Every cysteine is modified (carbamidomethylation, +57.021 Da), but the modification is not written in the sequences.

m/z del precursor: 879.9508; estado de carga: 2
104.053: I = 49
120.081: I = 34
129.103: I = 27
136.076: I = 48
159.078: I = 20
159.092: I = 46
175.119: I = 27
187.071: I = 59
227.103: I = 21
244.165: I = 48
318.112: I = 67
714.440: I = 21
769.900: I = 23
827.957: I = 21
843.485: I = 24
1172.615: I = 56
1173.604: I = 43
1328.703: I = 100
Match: GEMLGVDDVEEILAIR [90%]
Chemical formula: C75H127N19O27S; Precursor error: +0.1 ppm; Bonds covered: 7 of 15; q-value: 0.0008; Order not shown by the fragments: G1-E2, G5-V6, D7-V9, E11-I15
Assignments: 104.053: imm(M), 159.078: a2+, 175.119: y1+, 187.071: b2+, 318.112: b3+, 714.440: y6+, 843.485: y7+, 1172.615: y10+, 1328.703: y12+

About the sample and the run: The sample was digested using trypsin. Spectra were acquired on Orbitrap Fusion. These are deconvoluted peaks, so an ion of higher charge, the precursor included, can appear at its 1+ m/z.